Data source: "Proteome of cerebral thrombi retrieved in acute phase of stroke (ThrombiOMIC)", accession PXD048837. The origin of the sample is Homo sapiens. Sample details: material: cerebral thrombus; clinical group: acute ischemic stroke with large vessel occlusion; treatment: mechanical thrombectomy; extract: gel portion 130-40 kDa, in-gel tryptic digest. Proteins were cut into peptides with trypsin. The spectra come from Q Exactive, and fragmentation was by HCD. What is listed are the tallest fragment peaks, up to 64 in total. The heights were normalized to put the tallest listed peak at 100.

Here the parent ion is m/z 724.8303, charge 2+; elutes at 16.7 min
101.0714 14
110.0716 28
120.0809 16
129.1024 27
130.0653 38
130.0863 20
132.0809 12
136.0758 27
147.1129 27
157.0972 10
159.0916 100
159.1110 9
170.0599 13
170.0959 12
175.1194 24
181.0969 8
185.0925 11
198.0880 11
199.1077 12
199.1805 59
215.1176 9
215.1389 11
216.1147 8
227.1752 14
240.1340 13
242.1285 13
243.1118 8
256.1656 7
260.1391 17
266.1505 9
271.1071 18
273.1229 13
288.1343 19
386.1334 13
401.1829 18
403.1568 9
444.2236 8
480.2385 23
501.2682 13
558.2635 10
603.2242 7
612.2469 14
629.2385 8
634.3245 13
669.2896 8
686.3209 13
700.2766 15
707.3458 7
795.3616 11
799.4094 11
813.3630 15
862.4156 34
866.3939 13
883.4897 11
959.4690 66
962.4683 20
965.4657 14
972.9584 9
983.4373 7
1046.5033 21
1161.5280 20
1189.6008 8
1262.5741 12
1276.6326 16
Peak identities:
147.11 y1
634.32 y5
862.42 y7
959.47 y8
480.24 y8²⁺
1046.50 y9
1161.53 y10
1262.57 y11
288.13 b2
403.16 b3
129.10 y1-H2O
130.09 y1-NH3
260.14 a2
603.22 int(PMC[Propionamide]EA)
629.24 int(PPMC[Propionamide]E)
700.28 int(PPMC[Propionamide]EA)
159.09 imm W
Putative IDs:
#1 WTDSPPMC[Propionamide]EAIK [secure, 99%]
Modifications: propionamide on C8; Formula: C63H97N15O20S2; Calculated monoisotopic mass: 1447.6476 Da; Residues whose order the peaks leave open: P6-M7, C8-I11